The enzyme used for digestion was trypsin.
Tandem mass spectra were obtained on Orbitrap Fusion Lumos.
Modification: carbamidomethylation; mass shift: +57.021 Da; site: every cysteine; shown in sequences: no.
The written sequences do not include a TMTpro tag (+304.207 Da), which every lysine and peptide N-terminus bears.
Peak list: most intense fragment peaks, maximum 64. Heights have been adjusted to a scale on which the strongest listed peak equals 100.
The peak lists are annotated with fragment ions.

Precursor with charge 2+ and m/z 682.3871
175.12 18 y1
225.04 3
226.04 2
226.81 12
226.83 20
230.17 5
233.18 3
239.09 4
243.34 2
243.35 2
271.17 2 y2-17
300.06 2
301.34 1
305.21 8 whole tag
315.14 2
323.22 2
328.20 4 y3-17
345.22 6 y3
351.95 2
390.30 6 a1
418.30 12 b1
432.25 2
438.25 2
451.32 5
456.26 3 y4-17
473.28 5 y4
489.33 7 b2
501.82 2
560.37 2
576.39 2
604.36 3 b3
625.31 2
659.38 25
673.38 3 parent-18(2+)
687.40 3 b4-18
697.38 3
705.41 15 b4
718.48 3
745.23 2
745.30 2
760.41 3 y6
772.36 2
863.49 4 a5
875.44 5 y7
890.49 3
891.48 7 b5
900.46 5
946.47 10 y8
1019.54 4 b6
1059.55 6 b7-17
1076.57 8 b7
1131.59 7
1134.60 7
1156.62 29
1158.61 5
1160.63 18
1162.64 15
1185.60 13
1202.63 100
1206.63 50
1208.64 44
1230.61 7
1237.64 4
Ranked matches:
1. LAS[Formyl]TWQGIR: probable
Mods: formylation on S3
Chemical formula: C55[13C]7H99N15[15N]2O17
Share of listed intensity explained: 25%
Bonds covered: 8 of 8
Order not fixed by the main ion series: none